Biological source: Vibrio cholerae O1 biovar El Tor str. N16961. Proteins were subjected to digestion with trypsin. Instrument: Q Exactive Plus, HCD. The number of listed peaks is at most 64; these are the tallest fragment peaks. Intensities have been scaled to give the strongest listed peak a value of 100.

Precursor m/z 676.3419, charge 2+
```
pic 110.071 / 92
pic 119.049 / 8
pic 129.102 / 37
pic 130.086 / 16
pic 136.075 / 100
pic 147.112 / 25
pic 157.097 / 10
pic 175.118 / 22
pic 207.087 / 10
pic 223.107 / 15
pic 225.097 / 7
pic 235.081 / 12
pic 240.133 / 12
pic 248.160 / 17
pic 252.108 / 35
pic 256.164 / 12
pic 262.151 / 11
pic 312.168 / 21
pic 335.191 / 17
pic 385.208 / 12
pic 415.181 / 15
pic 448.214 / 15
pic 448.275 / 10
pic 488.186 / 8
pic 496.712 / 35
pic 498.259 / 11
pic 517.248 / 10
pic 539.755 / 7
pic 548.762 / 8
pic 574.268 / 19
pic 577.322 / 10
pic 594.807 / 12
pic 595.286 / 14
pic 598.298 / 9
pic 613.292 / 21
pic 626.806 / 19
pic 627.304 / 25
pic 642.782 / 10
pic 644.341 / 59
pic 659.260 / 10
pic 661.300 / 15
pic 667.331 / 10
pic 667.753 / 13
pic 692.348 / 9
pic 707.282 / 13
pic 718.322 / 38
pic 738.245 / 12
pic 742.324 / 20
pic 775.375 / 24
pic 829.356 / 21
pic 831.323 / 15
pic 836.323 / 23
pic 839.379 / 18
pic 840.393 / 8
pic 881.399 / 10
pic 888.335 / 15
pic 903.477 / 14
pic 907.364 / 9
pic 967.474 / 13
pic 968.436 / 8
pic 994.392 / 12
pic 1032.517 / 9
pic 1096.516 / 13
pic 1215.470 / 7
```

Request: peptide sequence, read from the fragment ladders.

The precursor sits at m/z 676.3419 with charge 2+, so the neutral mass is 1350.669 Da.

y series | from C-terminus | start H2O + H+ (19.018):
y1 147.112: +128.094 = K
y2 248.160: +101.048 = T
y3 335.191: +87.031 = S
y4 448.275: +113.084 = L/I
y5 577.322: +129.047 = E
y6 692.348: +115.026 = D
y7 839.379: +147.031 = M(+15.99)
y8 967.474: +128.095 = K
y9 1096.516: +129.042 = E
From the last y ion to the whole peptide (MH+): 255.16 = possibly R + V (order not shown)

Start at 1.007 (a proton) and follow the b series from the N-terminus:
b(n) 157.097: +156.090 = possibly R, or G + V (order not shown)
b(n) 256.164: +99.067 = V
b(n) 385.208: +129.044 = E

These steps get as far as [156.090]VEKM(+15.99)DELSTK, leaving the gaps open. Mass does not tell L from I, so L stands for either.

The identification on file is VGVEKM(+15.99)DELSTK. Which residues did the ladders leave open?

156.090: VG, 156.090 by calculation
Its calculated mass is 1350.670 Da, and the precursor gives 1350.669.

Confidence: 99%
Fragment matches:
644.341	prec-CH4SO 2+
129.102	a2
147.112	y1
627.304	y11 2+ iso1
626.806	y11 2+
839.379	y7
248.160	y2
335.191	y3
130.086	y1-NH3
903.477	y8-CH4SO
967.474	y8
1096.516	y9
385.208	b4
594.807	y11-CH4SO 2+
256.164	b3
577.322	y5
448.275	y4
157.097	b2
667.331	prec-H2O 2+
1032.517	y9-CH4SO
598.298	y10 2+
692.348	y6
548.762	y9 2+
539.755	y9-H2O 2+